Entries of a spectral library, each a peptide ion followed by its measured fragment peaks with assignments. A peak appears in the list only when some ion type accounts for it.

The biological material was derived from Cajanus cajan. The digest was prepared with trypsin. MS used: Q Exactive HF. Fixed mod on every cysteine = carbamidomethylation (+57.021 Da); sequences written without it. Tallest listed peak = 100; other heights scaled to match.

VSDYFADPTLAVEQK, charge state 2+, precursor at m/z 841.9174
130.086 13 y1-NH3+
136.076 100 Y immonium
147.113 17 y1+
159.113 12 a2+
169.097 19 b2-H2O+
187.108 22 b2+
257.161 15 y2-H2O+
258.145 29 y2-NH3+
275.171 25 y2+
284.124 59 b3-H2O+
294.181 16 internal PTL-H2O
302.134 72 b3+
312.192 14 internal PTL
334.139 17 internal FAD
366.129 38 internal SDY
383.228 31 internal PTLA
386.203 50 y3-H2O+
404.214 26 y3+
426.166 11 internal DYF
437.203 33 a4+
465.198 10 b4+
482.297 12 internal PTLAV
503.283 36 y4+
574.319 40 y5+
885.504 67 y8+
1000.534 15 y9+
1071.566 19 y10+
Match probability: 0.99

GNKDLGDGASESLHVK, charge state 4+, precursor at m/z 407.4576
130.086 43 y1-NH3+
145.061 17 internal GD-CO
147.113 41 y1+
172.072 15 b2+
173.056 43 internal GD
183.113 8 internal SL-H2O
189.087 39 internal SE-CO
199.071 9 internal SE-H2O
201.124 9 internal SL
209.140 28 internal HV-CO
217.082 24 internal SE
237.134 31 internal HV
246.182 29 y2+
283.141 8 b3-NH3+
304.113 6 internal SES
320.172 9 internal SLH-H2O
338.182 43 internal SLH
347.698 29 y6-H2O++
350.217 6 internal LHV
383.241 49 y3+
398.168 26 b4-NH3+
400.220 21 y7++
415.194 37 b4+
437.250 20 internal SLHV
467.226 9 internal ESLH
496.324 22 y4+
511.252 7 b5-NH3+
568.276 9 b6-NH3+
583.357 100 y5+
694.389 18 y6-H2O+
712.398 38 y6+
799.432 58 y7+
Match probability: 0.99